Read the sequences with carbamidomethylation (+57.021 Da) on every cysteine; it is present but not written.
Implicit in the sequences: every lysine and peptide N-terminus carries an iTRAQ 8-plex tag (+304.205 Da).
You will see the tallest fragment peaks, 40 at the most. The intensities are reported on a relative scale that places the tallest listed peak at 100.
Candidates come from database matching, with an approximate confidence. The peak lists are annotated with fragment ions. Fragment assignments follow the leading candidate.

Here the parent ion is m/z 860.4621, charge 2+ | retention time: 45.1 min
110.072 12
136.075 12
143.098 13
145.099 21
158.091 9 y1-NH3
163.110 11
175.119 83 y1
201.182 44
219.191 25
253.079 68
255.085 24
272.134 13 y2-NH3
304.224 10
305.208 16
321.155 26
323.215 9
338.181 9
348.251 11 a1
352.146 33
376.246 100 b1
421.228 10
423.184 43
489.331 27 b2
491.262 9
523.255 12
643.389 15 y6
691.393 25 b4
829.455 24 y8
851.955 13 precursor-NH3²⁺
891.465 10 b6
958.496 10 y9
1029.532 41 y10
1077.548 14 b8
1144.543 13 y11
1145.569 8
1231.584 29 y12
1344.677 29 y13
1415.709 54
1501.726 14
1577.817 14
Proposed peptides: {"ALSN(deam)AEGEVAALNR": 0.99}
PTMs: deamidation on N4
Calculated monoisotopic mass: 1718.9106 Da
Mass error: -0.5 ppm
Backbone bonds with an ion: 8 of 13
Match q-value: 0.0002
Protein: Lit v 1 tropomyosin (B4YAH6)
Location: 77-90
Protein's organism: Penaeus vannamei

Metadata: Material from Penaeus vannamei was analysed. Experimental condition: material: hepatopancreas; treatment: white spot syndrome virus infection; time: 12 h post infection. The proteins underwent trypsin digestion. The measurements were made on Q Exactive HF.